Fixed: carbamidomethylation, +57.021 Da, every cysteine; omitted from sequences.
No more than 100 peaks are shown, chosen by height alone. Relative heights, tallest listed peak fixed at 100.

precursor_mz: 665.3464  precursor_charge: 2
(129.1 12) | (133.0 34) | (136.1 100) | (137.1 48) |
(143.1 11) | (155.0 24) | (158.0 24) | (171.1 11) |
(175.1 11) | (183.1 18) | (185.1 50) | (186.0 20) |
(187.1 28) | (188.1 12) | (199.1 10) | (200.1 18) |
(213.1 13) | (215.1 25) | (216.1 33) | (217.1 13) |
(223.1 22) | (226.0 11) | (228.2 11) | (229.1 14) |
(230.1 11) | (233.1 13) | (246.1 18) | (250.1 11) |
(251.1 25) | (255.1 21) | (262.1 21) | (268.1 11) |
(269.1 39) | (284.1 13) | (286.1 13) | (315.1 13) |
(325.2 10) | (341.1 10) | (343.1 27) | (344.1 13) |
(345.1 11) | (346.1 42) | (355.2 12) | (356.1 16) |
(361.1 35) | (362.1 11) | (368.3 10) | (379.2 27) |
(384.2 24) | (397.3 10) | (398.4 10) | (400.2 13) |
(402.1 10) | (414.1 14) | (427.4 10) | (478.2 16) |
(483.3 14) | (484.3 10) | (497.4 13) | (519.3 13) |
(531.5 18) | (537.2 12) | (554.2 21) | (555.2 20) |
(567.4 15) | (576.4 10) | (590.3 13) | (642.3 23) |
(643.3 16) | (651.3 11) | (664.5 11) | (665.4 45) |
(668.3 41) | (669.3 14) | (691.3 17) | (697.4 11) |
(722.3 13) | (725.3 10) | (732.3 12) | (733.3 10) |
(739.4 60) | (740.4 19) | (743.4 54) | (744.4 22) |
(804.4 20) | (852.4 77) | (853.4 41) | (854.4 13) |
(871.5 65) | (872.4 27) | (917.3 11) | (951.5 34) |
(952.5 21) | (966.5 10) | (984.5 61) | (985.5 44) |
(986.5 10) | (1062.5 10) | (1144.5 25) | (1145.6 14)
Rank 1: YSQVLANGLDNK[Label:13C(6)15N(2)] [almost certain]
Formula: C51[13C]6H92N14[15N]2O20 | Monoisotopic mass: 1328.6816 Da | Explained intensity: 28% | Organism: Homo sapiens
Matched peaks: 155.0 y1, 223.1 a2, 233.1 b2-H2O, 251.1 b2, 269.1 y2, 361.1 b3-H2O, 379.2 b3, 384.2 y3, 478.2 b4, 497.4 y4, 554.2 y5, 651.3 y6-NH3, 668.3 y6, 669.3 y6 isotope, 722.3 y7-NH3, 739.4 y7, 740.4 y7 isotope, 852.4 y8, 853.4 y8 isotope, 951.5 y9, 952.5 y9 isotope, 1062.5 y10-NH3

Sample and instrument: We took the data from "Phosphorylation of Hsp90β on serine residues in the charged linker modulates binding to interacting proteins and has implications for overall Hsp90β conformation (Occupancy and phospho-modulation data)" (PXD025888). The sample was prepared from Homo sapiens. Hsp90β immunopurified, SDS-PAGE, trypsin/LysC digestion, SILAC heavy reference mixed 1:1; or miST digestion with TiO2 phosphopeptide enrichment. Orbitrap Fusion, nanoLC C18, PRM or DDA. Instrument used: Orbitrap Fusion. Fragment m/z values are accurate only to about 0.5.